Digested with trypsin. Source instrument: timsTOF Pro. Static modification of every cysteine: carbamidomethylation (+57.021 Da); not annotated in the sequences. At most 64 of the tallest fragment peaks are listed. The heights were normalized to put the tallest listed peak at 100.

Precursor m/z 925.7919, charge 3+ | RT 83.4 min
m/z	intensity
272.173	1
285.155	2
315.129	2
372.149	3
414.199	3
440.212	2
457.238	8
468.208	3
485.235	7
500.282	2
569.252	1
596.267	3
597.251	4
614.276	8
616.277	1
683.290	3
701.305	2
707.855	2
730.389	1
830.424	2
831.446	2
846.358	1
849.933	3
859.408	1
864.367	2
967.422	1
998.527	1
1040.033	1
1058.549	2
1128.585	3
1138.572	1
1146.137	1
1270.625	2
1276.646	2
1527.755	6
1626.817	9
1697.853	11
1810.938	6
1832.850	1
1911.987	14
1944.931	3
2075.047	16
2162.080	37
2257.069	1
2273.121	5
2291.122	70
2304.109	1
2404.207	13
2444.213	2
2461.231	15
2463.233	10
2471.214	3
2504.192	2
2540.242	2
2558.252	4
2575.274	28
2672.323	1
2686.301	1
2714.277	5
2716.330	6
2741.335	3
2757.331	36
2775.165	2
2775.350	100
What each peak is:
y2	272.173
y4	500.282
y7	830.424
y9	1058.549
y11	1276.646
y13	1527.755
y14	1626.817
y15	1697.853
y16	1810.938
y17	1911.987
y18	2075.047
y19	2162.080
y20	2291.122
y21	2404.207
y22	2461.231
y23	2575.274
b3	315.129
b4	372.149
b5	485.235
b6	614.276
b7	701.305
b8	864.367
b16 2+	859.408
b17	1832.850
b23	2504.192
y20-H2O	2273.121
y22-NH3	2444.213
y23-NH3	2558.252
y24-H2O	2686.301
b5-NH3	468.208
b6-H2O	596.267
b6-NH3	597.251
b7-H2O	683.290
b8-H2O	846.358
a5	457.238
parent	2775.350
int. NGL	285.155
int. ENGL	414.199
Proposed peptides:
1. AENGLESYTLAVNHFADLTTQEVPR (confidence 99%)
Chemical formula: C121H187N33O42
Error: +1.0 ppm
Cleavages seen: 17 of 24
Precursor neutral mass: 2774.354 Da
Order not fixed by the main ion series: A1-E2, N13-H14, F15-A16, T19-Q21, E22-V23, P24-R25